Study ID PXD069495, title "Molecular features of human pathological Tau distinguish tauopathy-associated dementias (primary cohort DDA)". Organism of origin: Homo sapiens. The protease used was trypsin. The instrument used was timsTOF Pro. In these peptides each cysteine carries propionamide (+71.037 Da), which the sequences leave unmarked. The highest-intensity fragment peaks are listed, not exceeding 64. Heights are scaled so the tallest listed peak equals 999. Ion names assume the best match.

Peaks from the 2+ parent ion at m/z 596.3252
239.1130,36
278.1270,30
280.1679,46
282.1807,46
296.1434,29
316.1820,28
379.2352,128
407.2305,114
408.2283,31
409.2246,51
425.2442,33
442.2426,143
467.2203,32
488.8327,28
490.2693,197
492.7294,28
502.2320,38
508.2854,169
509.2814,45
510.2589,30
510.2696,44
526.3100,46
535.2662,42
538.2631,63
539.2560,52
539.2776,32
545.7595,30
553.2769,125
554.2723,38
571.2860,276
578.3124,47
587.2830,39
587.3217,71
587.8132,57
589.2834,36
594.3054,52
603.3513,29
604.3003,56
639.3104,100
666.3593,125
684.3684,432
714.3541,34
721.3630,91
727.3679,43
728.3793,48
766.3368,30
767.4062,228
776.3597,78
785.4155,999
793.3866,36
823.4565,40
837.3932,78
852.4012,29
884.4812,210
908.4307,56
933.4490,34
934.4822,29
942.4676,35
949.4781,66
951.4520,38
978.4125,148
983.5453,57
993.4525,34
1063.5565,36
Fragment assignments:
442.2426	y4
571.2860	y5 +E
684.3684	y6 +L
785.4155	y7 +T
884.4812	y8 +V
983.5453	y9 +V
407.2305	b4
508.2854	b5 +T
553.2769	y5-18
666.3593	y6-18
767.4062	y7-18
490.2693	b5-18
603.3513	b6-18
280.1679	a3
379.2352	a4
587.3217	parent-18^2
587.8132	parent-17^2
239.1130	int. HT
Peptide candidates: {"[Glu->pyro-Glu]-EPVVTLEGHTK": 0.75}
Precursor neutral mass: 1190.636 Da